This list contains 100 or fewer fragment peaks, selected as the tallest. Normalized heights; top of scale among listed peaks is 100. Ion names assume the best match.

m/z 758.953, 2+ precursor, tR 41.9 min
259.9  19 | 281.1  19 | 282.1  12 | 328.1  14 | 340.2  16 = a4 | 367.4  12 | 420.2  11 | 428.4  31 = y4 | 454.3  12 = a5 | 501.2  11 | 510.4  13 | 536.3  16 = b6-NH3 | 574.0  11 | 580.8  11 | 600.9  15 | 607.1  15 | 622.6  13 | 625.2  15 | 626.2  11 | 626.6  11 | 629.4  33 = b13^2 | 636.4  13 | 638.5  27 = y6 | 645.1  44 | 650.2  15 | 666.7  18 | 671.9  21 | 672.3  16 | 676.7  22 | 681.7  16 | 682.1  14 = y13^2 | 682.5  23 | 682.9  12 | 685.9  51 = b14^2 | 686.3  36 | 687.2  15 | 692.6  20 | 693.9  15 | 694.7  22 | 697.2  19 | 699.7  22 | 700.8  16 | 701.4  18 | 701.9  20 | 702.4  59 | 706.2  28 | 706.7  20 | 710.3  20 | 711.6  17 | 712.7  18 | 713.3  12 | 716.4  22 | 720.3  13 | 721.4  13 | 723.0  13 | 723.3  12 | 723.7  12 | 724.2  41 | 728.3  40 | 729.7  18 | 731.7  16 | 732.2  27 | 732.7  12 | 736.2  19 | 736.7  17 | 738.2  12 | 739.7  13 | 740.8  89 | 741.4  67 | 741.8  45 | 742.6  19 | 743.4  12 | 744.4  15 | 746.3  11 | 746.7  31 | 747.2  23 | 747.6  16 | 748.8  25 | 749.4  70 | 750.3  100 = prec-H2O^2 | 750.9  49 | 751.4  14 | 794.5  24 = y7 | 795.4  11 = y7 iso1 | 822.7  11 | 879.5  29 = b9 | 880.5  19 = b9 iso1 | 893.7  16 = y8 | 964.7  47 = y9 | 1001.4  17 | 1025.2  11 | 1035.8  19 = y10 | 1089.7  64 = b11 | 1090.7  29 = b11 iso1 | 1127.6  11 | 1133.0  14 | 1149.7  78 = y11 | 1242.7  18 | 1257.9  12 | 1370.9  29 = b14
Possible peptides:
* GPNVNAAVRPLPALK: 98%
Theoretical neutral mass: 1515.8885 Da | Precursor neutral mass: 1515.891 Da | Order not fixed by the main ion series: G1-P2, N3-V4, P10-L11, P12-A13

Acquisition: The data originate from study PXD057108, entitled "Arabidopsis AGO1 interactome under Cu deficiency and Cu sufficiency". Derived from Arabidopsis thaliana. Experimental condition: strain: Col-0; material: seedlings; time: 12 days growth; extract: Strep-Tactin affinity purification of TST-AGO1 complexes. Proteins were proteolysed with trypsin. Recorded with CID fragmentation (instrument: Orbitrap Fusion). Fragment m/z values are accurate only to about 0.5.